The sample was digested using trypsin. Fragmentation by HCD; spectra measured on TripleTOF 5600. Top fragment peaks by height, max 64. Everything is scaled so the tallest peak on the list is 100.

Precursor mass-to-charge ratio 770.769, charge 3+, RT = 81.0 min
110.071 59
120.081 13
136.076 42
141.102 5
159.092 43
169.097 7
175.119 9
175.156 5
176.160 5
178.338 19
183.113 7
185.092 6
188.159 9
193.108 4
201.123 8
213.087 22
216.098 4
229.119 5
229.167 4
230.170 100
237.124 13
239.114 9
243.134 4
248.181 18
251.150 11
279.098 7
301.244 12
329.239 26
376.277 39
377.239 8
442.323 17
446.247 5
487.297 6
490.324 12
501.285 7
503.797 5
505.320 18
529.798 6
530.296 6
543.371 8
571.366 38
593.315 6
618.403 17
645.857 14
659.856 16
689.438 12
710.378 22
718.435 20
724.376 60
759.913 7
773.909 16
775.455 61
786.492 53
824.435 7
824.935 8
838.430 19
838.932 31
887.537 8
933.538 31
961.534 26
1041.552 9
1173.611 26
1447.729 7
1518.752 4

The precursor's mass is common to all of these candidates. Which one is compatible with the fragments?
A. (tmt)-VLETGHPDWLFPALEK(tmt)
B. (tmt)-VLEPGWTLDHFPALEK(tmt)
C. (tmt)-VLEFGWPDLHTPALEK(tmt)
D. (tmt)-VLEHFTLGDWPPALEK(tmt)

Answer: C ((tmt)-VLEFGWPDLHTPALEK(tmt)). Matching the b and y ions to the spectrum gives 8 for A, 9 for B, 13 for C and 8 for D.

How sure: 99%
Labelled peaks:
376.277 → y1
505.320 → y2
618.403 → y3
689.438 → y4
786.492 → y5
887.537 → y6
329.239 → b1
442.323 → b2
571.366 → b3
718.435 → b4
775.455 → b5
961.534 → b6
1173.611 → b8
503.797 → y7-H2O++
759.913 → y11-NH3++
301.244 → a1
543.371 → a3
933.538 → a6
141.102 → int. PA-CO
169.097 → int. PA
185.092 → int. PD-CO
201.123 → int. DL-CO
213.087 → int. PD
229.119 → int. DL
239.114 → int. HT
243.134 → int. LE
251.150 → int. LH
110.071 → imm(H)
120.081 → imm(F)
159.092 → imm(W)
230.170 → whole tag